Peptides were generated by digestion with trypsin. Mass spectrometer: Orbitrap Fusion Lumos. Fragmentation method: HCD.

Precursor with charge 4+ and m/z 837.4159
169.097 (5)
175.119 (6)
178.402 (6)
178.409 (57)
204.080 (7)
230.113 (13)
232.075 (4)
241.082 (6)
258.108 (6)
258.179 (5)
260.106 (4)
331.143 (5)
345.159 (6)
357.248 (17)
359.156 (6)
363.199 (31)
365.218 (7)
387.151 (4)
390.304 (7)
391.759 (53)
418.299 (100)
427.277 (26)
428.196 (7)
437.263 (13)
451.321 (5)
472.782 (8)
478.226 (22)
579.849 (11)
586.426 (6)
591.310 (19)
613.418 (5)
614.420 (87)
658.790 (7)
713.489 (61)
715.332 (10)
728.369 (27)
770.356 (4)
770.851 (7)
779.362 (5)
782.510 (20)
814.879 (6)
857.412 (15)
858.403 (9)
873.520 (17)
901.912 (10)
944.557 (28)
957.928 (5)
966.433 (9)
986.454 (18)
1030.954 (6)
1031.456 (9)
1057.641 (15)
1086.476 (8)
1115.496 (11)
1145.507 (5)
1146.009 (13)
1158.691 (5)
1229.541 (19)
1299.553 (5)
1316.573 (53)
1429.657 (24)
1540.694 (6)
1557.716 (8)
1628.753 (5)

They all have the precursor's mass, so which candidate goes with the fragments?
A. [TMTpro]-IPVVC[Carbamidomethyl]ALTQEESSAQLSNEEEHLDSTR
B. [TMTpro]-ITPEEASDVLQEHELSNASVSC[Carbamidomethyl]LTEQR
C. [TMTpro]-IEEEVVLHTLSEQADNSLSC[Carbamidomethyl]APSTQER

It is A, [TMTpro]-IPVVC[Carbamidomethyl]ALTQEESSAQLSNEEEHLDSTR. Count the b and y ions that match: 29 for A, 2 for B and 2 for C.

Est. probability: 0.99
What each peak is: y1 (175.119); y3 (363.199); y4 (478.226); y5 (591.310); y6 (728.369); y7 (857.412); y8 (986.454); y9 (1115.496); y10 (1229.541); y11 (1316.573); y11(2+) (658.790); y12 (1429.657); y12(2+) (715.332); y13 (1557.716); y13(2+) (779.362); y14 (1628.753); y14(2+) (814.879); y15(2+) (858.403); y16(2+) (901.912); y17(2+) (966.433); y18(2+) (1030.954); y20(2+) (1145.507); b1 (418.299); b3 (614.420); b4 (713.489); b5 (873.520); b6 (944.557); b7 (1057.641); b8 (1158.691); y11-NH3 (1299.553); y13-NH3 (1540.694); y13-H2O(2+) (770.356); y13-NH3(2+) (770.851); y17-NH3(2+) (957.928); y19-NH3(2+) (1086.476); a1 (390.304); a3 (586.426); int(C[Carbamidomethyl]A-CO) (204.080); int(TQ) (230.113); int(C[Carbamidomethyl]A) (232.075); int(QE) (258.108); int(VC[Carbamidomethyl]) (260.106); int(VC[Carbamidomethyl]A) (331.143); int(C[Carbamidomethyl]AL) (345.159); int(TQE) (359.156); int(QEE) (387.151); y18(2+)+i (1031.456); y20(2+)+i (1146.009)